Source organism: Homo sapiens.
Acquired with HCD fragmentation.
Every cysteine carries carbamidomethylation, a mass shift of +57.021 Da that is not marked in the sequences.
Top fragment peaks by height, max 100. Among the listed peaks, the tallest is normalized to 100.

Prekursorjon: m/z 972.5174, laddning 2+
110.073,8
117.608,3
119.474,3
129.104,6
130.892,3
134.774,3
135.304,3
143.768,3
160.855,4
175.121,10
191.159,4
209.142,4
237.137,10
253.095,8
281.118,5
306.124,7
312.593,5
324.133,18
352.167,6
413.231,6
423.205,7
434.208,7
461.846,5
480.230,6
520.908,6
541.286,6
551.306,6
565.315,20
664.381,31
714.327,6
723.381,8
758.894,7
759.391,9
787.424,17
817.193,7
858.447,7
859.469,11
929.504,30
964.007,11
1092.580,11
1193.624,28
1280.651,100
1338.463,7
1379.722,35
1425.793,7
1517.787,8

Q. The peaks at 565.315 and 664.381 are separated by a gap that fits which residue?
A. Gap: 99.066 | Match: valine (V) | Residue mass: 99.068

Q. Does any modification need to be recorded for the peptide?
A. No, nothing to report.

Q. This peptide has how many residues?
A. Residue count: 17.

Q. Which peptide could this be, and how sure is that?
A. IKADHVSTYAAFVQTHR
Estimated probability: 0.99
Runners-up: none close

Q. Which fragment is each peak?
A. Imm-H = 110.073 | y1+ = 175.121 | int HV-CO = 209.142 | int HV = 237.137 | int DH = 253.095 | int ADH = 324.133 | int DHV = 352.167 | y3+ = 413.231 | int ADHV = 423.205 | y4+ = 541.286 | b5+ = 565.315 | b6+ = 664.381 | y13++ = 758.894 | y13++ isotope = 759.391 | y6+ = 787.424 | y7+ = 858.447 | y8+ = 929.504 | precursor-NH3++ = 964.007 | y9+ = 1092.580 | y10+ = 1193.624 | y11+ = 1280.651 | y12+ = 1379.722

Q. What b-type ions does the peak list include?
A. b5 and b6.